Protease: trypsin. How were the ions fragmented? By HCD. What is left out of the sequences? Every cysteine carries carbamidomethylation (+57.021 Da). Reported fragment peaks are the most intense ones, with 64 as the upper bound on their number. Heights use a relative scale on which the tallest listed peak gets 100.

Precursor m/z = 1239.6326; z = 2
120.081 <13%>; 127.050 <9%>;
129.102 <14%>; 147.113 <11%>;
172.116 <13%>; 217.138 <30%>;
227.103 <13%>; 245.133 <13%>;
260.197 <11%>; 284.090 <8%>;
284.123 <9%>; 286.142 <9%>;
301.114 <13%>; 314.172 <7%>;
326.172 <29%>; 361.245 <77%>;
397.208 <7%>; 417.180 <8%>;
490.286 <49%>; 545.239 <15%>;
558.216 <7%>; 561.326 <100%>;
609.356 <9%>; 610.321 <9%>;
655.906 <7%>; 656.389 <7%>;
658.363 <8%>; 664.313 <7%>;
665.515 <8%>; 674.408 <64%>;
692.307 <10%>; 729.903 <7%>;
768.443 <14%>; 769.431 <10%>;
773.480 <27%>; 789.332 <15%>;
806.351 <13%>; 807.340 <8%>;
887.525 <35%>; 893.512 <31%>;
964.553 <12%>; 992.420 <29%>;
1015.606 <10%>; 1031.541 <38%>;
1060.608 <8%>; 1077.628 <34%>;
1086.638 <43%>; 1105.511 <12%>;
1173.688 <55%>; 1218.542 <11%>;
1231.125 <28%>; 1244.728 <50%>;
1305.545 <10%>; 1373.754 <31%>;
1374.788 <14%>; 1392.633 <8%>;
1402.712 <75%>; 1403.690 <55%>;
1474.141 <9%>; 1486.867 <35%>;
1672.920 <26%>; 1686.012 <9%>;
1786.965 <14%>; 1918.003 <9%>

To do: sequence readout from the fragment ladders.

A neutral mass of 2477.251 Da follows from the precursor at m/z 1239.6326 with charge 2+.

y fragments, read from the C-terminus, starting with one water and one proton (19.018):
y1 147.113: +128.095 = K
y2 260.197: +113.084 = L/I
y3 361.245: +101.048 = T
y4 490.286: +129.041 = E
y5 561.326: +71.040 = A
y6 674.408: +113.082 = L/I
y7 773.480: +99.072 = V
y8 887.525: +114.045 = N
y9 1015.606: +128.081 = K
y10 1086.638: +71.032 = A
y11 1173.688: +87.050 = S
y12 1244.728: +71.040 = A
y13 1373.754: +129.026 = E
y(n) 1672.920: +299.166 = a mass that would fit L/I + W
y(n) 1786.965: +114.045 = N
Last y -> MH+ (whole peptide): 691.29 = a stretch of undetermined residues

b series, N-terminal residue first, counted from a proton (1.007):
b2 245.133: +244.126 = a mass that would fit F + P, or L/I + M
b4 417.180: +172.047 = a mass that would fit D + G
b5 545.239: +128.059 = Q
b6 692.307: +147.068 = F
b7 806.351: +114.044 = N
b(n) 992.420: +186.069 = a mass that would fit W, or A + D, or E + G
b(n) 1105.511: +113.091 = L/I
b(n) 1392.633: +287.122 = a mass that would fit M + R, or T + W

The steps fix <gap 244.126><gap 172.047>QFN<gap 186.069>LEASAKNVLAETLK, where a mass stands for residues that they leave open. L stands for leucine or isoleucine, which have the same mass.

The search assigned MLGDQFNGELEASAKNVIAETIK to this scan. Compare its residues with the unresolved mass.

244.126 = ML (calculated 244.125)
172.047 = GD (calculated 172.048)
186.069 = GE (calculated 186.064)
The peptide's calculated mass is 2477.247 Da.

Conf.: 0.99
Annotation: 120.081 -> F immonium | 129.102 -> y1-18 | 147.113 -> y1 | 217.138 -> a2 | 245.133 -> b2 | 260.197 -> y2 | 286.142 -> internal LGD | 301.114 -> internal GDQ | 314.172 -> internal LEA | 361.245 -> y3 | 417.180 -> b4 | 490.286 -> y4 | 545.239 -> b5 | 561.326 -> y5 | 656.389 -> y6-18 | 664.313 -> a6 | 674.408 -> y6 | 692.307 -> b6 | 773.480 -> y7 | 789.332 -> b7-17 | 806.351 -> b7 | 887.525 -> y8 | 992.420 -> b9 | 1015.606 -> y9 | 1031.541 -> y19^2 | 1086.638 -> y10 | 1105.511 -> b10 | 1173.688 -> y11 | 1231.125 -> prec-17^2 | 1244.728 -> y12 | 1373.754 -> y13 | 1392.633 -> b13 | 1486.867 -> y14 | 1672.920 -> y16 | 1786.965 -> y17